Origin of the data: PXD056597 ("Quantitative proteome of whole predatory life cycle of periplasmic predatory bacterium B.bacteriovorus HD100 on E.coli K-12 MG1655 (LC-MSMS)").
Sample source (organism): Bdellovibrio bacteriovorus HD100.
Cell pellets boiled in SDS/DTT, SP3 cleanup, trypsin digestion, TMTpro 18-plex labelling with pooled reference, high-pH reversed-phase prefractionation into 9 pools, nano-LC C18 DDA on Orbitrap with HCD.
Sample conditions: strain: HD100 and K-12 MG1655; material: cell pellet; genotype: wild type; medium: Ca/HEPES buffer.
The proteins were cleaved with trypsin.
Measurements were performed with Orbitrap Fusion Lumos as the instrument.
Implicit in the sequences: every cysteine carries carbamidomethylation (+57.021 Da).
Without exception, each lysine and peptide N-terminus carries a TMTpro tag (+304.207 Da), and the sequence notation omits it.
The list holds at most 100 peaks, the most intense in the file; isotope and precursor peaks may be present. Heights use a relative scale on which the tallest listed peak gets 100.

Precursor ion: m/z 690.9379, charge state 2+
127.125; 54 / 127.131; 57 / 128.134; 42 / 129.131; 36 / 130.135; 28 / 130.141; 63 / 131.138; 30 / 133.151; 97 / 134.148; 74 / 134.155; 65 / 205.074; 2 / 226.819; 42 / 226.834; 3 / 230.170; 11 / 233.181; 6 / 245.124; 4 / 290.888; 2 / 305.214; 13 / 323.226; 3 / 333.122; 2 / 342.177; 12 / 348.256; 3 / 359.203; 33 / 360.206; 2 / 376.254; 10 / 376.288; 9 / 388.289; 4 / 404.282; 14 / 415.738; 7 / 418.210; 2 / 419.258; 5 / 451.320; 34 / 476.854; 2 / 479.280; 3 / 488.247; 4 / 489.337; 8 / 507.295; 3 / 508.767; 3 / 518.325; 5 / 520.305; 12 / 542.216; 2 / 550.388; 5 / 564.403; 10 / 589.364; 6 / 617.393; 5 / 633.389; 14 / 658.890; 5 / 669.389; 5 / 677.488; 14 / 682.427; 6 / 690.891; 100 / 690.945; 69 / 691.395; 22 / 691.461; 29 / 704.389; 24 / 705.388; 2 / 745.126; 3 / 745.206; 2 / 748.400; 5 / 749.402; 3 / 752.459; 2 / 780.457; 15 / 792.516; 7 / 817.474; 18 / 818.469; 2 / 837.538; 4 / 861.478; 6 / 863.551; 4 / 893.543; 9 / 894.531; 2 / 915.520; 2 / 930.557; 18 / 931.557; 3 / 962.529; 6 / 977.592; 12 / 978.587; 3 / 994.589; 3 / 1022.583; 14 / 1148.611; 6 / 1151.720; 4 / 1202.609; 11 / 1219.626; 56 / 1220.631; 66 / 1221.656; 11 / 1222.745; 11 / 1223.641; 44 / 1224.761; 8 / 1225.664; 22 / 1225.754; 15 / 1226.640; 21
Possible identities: {"VNADLIK": "98%"}
Modified residues: only the fixed ones | Formula: C50[13C]14H111N11[15N]4O17 | Theoretical neutral mass: 1379.8633 Da | Error: -1.5 ppm | Explained intensity: 48% | Cleavages seen: 6 of 6 | Protein match: phosphatidylserine decarboxylase (psd, Q6MLZ2) | Organism: Bdellovibrio bacteriovorus | Neutral mass: 1379.861 Da
Annotated peaks: 127.13: reporter ion; 127.13: reporter ion; 128.13: reporter ion; 129.13: reporter ion; 130.14: reporter ion; 130.14: reporter ion; 131.14: reporter ion; 133.15: reporter ion; 134.15: reporter ion; 134.16: reporter ion; 305.21: intact tag; 376.29: a1+; 404.28: b1+; 451.32: y1+; 518.33: b2+; 564.40: y2+; 589.36: b3+; 677.49: y3+; 682.43: precursor-NH3++; 704.39: b4+; 705.39: b4+ 13C; 792.52: y4+; 817.47: b5+; 863.55: y5+; 930.56: b6+; 931.56: b6+ 13C; 977.59: y6+
Further peaks fit a co-eluting peptide: NTIFLEPSR/2 at m/z 690.89, with 359.20: y3+; 488.25: y4+; 520.31: b2+; 633.39: b3+; 748.40: y6+; 780.46: b4+; 861.48: y7+; 893.54: b5+; 962.53: y8+; 1022.58: b6+